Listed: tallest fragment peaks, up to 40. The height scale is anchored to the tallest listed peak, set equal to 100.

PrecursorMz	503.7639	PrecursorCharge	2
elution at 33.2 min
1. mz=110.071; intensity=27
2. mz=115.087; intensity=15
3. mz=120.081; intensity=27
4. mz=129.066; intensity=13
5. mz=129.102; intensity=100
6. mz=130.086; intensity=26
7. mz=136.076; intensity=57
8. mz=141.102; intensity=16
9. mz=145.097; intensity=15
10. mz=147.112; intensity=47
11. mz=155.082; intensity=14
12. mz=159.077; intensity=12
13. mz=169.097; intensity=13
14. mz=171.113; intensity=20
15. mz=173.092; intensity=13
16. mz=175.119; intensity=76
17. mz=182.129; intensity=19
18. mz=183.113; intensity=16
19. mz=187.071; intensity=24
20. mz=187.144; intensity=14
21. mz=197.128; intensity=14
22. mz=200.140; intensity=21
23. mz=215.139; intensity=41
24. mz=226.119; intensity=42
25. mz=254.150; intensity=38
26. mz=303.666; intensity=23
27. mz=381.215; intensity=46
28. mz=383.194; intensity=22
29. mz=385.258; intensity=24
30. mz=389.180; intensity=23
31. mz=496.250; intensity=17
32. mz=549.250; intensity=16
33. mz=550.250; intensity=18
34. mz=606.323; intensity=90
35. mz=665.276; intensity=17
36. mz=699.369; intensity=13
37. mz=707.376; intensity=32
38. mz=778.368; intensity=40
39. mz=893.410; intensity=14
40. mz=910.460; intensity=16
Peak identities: y1-H2O = 129.102 | y1-NH3 = 130.086 | imm. Y = 136.076 | y1 = 147.112 | a2 = 159.077 | b2 = 187.071 | y2-H2O = 200.140 | y5++ = 303.666 | y3 = 381.215 | b4-H2O = 383.194 | internal PQY = 389.180 | y5 = 606.323 | y6 = 707.376
Candidate sequences:
1) EGITPQYAK, 0.99
Modified residues: none
Chemical formula: C45H71N11O15
Error: +0.1 ppm
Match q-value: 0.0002
Protein match: Fused malic enzyme oxidoreductase phosphotransacetylase (maeB1, Q1LIV8)
Residues: 626-634
Residues whose order the peaks leave open: E1-G2, P5-Q6, Y7-A8

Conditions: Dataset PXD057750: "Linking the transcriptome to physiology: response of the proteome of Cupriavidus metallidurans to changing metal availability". Organism of origin: Cupriavidus metallidurans CH34. Sample details: medium: Tris-buffered mineral salt medium with sodium gluconate. The enzyme used for digestion was trypsin. Acquired on Orbitrap Exploris 480 with HCD.